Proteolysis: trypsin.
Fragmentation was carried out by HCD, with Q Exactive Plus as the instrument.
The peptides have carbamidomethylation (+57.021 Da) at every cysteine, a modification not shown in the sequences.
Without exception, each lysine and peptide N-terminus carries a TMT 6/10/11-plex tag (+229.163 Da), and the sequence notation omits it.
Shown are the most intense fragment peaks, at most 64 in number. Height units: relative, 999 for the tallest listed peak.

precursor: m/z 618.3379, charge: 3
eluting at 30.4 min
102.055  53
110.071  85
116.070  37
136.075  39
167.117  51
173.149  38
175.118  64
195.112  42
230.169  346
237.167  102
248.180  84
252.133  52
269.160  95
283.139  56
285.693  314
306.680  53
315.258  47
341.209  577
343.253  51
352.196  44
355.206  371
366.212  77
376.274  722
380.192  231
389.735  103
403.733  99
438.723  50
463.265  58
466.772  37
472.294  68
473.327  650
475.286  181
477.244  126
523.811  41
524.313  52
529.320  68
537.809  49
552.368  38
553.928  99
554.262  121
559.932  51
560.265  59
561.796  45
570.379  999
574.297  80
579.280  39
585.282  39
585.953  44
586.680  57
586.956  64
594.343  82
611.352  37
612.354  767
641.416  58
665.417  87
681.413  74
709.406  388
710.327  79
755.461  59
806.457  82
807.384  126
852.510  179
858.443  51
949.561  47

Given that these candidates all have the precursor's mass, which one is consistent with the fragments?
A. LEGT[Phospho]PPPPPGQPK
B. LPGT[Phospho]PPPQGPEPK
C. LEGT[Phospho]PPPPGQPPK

Option C, LEGT[Phospho]PPPPGQPPK.

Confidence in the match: 99%
Identified fragments: y3 at 570.379 | b4-H3PO4 at 612.354 | y1 at 376.274 | y2 at 473.327 | y4-NH3++ at 341.209 | b5-H3PO4 at 709.406 | intact tag at 230.169 | y3++ at 285.693 | internal PPGQ at 380.192 | y7++ at 475.286 | y6 at 852.510 | b5 at 807.384 | internal PPPGQ at 477.244 | y2++ at 237.167 | b6-H3PO4 at 806.457 | internal PPPPGQ at 574.297 | b4 at 710.327 | y4-NH3 at 681.413 | b3 at 529.320 | b2 at 472.294 | y5 at 755.461 | internal PGQ at 283.139 | E immonium at 102.055 | internal PPG at 252.133 | y8++ isotope at 524.313 | b1 at 343.253 | internal PP-CO at 167.117 | a1 at 315.258 | y7 at 949.561 | internal PP at 195.112 | y8++ at 523.811 | y3-H2O at 552.368 | y7-NH3++ at 466.772